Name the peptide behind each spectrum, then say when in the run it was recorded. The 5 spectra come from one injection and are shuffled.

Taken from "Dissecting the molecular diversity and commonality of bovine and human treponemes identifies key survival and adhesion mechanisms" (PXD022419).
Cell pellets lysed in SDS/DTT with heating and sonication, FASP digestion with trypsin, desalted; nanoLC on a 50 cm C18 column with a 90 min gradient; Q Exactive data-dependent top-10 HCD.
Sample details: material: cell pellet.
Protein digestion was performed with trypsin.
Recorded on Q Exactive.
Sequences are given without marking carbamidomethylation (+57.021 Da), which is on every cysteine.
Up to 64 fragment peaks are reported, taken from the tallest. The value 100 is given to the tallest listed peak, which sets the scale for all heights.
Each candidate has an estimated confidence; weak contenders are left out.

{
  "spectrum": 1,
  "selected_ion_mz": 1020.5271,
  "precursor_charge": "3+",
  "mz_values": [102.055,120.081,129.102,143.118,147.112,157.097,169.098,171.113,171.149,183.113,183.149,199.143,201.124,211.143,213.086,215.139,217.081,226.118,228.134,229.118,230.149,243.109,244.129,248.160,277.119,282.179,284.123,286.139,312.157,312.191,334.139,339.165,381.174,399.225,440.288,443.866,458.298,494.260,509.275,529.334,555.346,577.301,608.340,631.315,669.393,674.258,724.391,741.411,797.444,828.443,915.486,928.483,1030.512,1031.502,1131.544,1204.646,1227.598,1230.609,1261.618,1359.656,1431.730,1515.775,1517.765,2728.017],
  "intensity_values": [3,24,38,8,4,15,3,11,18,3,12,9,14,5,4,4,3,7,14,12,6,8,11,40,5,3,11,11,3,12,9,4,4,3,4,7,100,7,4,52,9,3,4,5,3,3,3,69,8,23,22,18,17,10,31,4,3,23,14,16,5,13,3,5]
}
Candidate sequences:
  VVDKINQMFEGLGLGVEVTDSSPDAPITK: 0.99
Matched peaks:
102.055: E immonium
120.081: F immonium
129.102: y1-H2O
143.118: GL-CO internal
147.112: y1
157.097: GV internal
169.098: AP internal
171.113: GL internal
171.149: a2
183.113: VT-H2O internal
183.149: PI-CO internal
199.143: b2
201.124: VT internal
211.143: PI internal
213.086: PD internal
215.139: IT internal
217.081: TD internal
228.134: IN internal
229.118: VE internal
230.149: y2-H2O
243.109: NQ internal
244.129: DK internal
248.160: y2
277.119: FE internal
282.179: API internal
284.123: PDA internal
286.139: GVE internal
312.191: PIT internal
334.139: FEG internal
381.174: PDAP internal
399.225: b7++
440.288: y4-H2O
458.298: y4
494.260: PDAPI internal
529.334: y5
555.346: b5
631.315: b11++
669.393: b6
724.391: y7-NH3
741.411: y7
797.444: b7
828.443: y8
915.486: y9
928.483: b8
1030.512: y10
1131.544: y11
1230.609: y12
1261.618: b11
1359.656: y13
1431.730: b13
1515.775: y15
tR = 71.0 min

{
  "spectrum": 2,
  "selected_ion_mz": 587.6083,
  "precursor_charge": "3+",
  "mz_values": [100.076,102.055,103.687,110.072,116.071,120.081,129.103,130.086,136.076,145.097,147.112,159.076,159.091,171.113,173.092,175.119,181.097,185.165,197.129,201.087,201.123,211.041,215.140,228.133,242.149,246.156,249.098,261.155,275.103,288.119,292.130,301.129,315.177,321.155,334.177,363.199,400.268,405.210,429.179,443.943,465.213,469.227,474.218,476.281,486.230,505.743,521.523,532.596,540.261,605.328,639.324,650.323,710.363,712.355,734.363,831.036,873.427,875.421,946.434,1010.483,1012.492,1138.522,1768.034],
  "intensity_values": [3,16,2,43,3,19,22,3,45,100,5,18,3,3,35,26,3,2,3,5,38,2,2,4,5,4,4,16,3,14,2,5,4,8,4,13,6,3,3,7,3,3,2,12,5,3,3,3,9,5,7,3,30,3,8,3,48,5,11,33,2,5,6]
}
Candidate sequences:
  TASAEYQHYAVAMYR: 0.99
Matched peaks:
102.055: E immonium
110.072: H immonium
136.076: Y immonium
145.097: a2
159.076: AS internal
171.113: AV internal
173.092: b2
175.119: y1
201.087: AE internal
242.149: AVA internal
288.119: SAE internal
292.130: YQ internal
301.129: HY internal
321.155: y2-NH3
334.177: YAV internal
405.210: YAVA internal
465.213: VAMY internal
469.227: y3
505.743: y8++
540.261: y4
639.324: y5
710.363: y6
873.427: y7
1010.483: y8
tR = 42.1 min

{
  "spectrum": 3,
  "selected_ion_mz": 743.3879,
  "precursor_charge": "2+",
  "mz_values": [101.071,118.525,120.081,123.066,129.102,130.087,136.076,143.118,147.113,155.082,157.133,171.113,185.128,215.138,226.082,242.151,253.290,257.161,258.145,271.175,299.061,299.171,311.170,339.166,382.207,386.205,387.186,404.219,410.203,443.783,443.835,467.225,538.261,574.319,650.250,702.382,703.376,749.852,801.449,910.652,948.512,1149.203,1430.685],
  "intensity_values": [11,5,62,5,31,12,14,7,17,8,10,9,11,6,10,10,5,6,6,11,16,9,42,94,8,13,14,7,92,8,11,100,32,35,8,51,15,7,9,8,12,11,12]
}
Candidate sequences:
  (-17.03)-QNLAGAFVGAGLQEK: 0.99
Matched peaks:
101.071: Q immonium
120.081: F immonium
129.102: y1-H2O
130.087: y1-NH3
143.118: GL-CO internal
147.113: y1
157.133: LA-CO internal
171.113: GL internal
185.128: LA internal
226.082: b2
242.151: LQ internal
258.145: y2-H2O
299.171: NLA internal
311.170: a3
339.166: b3
382.207: a4
386.205: y3-H2O
387.186: y3-NH3
404.219: y3
410.203: b4
467.225: b5
538.261: b6
574.319: y5
702.382: y7
801.449: y8
948.512: y9
tR = 67.8 min

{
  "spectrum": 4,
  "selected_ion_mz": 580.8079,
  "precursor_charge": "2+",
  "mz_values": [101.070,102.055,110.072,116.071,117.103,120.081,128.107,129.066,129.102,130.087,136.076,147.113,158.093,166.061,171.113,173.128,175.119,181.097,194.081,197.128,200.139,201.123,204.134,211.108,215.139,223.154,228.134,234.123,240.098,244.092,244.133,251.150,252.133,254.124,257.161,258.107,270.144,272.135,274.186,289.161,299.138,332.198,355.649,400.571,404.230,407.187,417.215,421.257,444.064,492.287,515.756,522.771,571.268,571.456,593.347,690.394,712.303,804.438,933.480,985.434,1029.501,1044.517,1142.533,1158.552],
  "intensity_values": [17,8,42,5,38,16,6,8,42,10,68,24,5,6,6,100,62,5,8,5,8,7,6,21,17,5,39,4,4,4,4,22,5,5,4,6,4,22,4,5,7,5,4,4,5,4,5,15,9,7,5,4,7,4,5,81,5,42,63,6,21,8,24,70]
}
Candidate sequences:
  VQENPTAFVR: 0.99
Matched peaks:
101.070: Q immonium
102.055: E immonium
120.081: F immonium
158.093: y1-NH3
175.119: y1
200.139: a2
211.108: b2-NH3
228.134: b2
252.133: PTA-H2O internal
257.161: y2-NH3
270.144: PTA internal
274.186: y2
404.230: y3-NH3
417.215: PTAF internal
421.257: y3
593.347: y5
690.394: y6
804.438: y7
933.480: y8
1044.517: y9-NH3
tR = 37.8 min

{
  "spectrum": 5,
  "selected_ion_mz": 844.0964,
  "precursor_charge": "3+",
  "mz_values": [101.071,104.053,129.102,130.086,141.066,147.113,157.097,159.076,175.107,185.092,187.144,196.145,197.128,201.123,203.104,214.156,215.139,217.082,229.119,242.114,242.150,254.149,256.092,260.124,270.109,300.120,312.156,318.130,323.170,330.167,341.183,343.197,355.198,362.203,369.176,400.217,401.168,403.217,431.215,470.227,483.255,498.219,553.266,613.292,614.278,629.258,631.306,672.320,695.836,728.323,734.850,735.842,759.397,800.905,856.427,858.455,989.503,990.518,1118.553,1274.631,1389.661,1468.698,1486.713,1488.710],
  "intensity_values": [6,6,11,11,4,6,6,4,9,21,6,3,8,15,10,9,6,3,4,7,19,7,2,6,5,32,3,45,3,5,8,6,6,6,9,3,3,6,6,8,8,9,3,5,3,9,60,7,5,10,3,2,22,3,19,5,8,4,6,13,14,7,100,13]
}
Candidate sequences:
  TTDITGTIQLPDGVEMVKPGDNTK: 0.99
Matched peaks:
101.071: Q immonium
104.053: M immonium
129.102: y1-H2O
130.086: y1-NH3
141.066: TG-H2O internal
147.113: y1
157.097: GV internal
159.076: TG internal
175.107: a2
185.092: b2-H2O
187.144: IT-CO internal
197.128: IT-H2O internal
201.123: DI-CO internal
203.104: b2
214.156: IQ-CO internal
215.139: IT internal
217.082: TD internal
229.119: DI internal
242.114: TGT-H2O internal
242.150: IQ internal
260.124: TGT internal
270.109: PDG internal
300.120: b3-H2O
312.156: TDI-H2O internal
318.130: b3
330.167: TDI internal
343.197: TIQ internal
362.203: y3
369.176: PDGV internal
400.217: GTIQ internal
401.168: DGVE internal
403.217: a4
431.215: b4
498.219: PDGVE internal
613.292: y6-H2O
614.278: y6-NH3
629.258: PDGVEM internal
631.306: y6
672.320: b7-H2O
734.850: y14-H2O++
759.397: y7
858.455: y8
989.503: y9
990.518: b19-NH3++
1118.553: y10
1274.631: y12
1389.661: y13
1468.698: y14-H2O
1486.713: y14
tR = 56.1 min